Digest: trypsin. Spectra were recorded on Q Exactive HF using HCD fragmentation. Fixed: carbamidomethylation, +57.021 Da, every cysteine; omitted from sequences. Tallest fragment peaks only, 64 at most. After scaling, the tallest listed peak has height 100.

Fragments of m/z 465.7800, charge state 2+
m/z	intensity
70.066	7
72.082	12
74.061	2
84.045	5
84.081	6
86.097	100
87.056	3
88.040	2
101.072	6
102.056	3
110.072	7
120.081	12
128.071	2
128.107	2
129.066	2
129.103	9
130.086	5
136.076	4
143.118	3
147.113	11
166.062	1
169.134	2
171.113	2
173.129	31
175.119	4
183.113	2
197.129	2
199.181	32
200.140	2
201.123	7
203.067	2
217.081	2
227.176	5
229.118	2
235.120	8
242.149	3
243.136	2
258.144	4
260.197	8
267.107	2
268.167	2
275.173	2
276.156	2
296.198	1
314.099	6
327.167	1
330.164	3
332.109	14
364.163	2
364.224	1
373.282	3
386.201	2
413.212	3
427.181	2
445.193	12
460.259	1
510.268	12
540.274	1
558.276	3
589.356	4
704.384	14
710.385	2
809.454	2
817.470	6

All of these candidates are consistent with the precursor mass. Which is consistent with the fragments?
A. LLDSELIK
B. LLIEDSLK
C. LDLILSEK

Chosen: A (LLDSELIK).

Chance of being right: 0.99
Annotated peaks:
| m/z | ion |
|---|---|
| 147.113 | y1+ |
| 260.197 | y2+ |
| 373.282 | y3+ |
| 589.356 | y5+ |
| 704.384 | y6+ |
| 817.470 | y7+ |
| 227.176 | b2+ |
| 558.276 | b5+ |
| 129.103 | y1-H2O+ |
| 130.086 | y1-NH3+ |
| 199.181 | a2+ |
| 201.123 | internal-LD-CO |
| 203.067 | internal-DS |
| 217.081 | internal-SE |
| 229.118 | internal-LD |
| 243.136 | internal-EL |
| 314.099 | internal-DSE-H2O |
| 330.164 | internal-SEL |
| 332.109 | internal-DSE |
| 445.193 | internal-LDSE |
| 84.045 | imm(E-H2O) |
| 84.081 | imm(K-NH3) |
| 86.097 | imm(L/I) |
| 88.040 | imm(D) |
| 102.056 | imm(E) |